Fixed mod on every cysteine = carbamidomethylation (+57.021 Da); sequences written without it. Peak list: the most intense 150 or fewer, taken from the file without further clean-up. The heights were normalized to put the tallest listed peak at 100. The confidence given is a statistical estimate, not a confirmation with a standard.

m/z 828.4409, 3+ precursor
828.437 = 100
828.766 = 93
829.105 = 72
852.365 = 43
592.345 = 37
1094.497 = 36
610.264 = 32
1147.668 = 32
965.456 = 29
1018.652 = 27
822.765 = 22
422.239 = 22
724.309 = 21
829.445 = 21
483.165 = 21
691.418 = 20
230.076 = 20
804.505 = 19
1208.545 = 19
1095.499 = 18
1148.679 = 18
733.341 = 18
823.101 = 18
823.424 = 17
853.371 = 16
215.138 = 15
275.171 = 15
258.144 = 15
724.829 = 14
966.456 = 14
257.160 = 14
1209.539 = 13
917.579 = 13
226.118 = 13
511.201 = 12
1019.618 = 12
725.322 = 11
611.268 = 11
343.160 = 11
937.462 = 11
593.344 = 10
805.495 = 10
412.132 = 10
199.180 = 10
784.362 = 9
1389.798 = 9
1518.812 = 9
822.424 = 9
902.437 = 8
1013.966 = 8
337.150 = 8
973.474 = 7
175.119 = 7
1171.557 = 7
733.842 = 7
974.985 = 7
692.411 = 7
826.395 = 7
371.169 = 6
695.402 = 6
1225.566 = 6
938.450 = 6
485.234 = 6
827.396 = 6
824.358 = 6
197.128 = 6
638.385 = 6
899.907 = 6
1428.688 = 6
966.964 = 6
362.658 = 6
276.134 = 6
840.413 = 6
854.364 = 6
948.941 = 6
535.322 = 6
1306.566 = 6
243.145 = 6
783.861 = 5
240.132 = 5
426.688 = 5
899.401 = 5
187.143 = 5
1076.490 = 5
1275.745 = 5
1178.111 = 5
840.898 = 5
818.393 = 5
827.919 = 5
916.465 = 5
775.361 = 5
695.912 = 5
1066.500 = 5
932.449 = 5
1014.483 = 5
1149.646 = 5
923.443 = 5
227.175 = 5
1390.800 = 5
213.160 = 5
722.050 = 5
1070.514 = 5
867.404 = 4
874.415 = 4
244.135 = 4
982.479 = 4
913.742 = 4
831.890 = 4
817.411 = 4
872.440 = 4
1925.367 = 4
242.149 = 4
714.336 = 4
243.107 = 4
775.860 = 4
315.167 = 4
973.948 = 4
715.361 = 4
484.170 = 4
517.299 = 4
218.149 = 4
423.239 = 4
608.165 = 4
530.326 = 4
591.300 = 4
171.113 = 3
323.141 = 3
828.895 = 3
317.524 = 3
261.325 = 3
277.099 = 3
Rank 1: unassigned
Precursor neutral mass: 2482.301 Da

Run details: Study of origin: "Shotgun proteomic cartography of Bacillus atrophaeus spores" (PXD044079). organism=Bacillus atrophaeus ATCC 9372. Shotgun proteomics was used to catalogue the proteome of Bacillus atrophaeus spores, a biological indicator used to test decontamination procedures. Four spore protein samples were analysed. Recorded for this sample: strain: ATCC 9372; material: spores; extract: SDS-PAGE single band, trypsin digest. The protein sample was treated with trypsin for digestion. Which instrument? Q Exactive HF.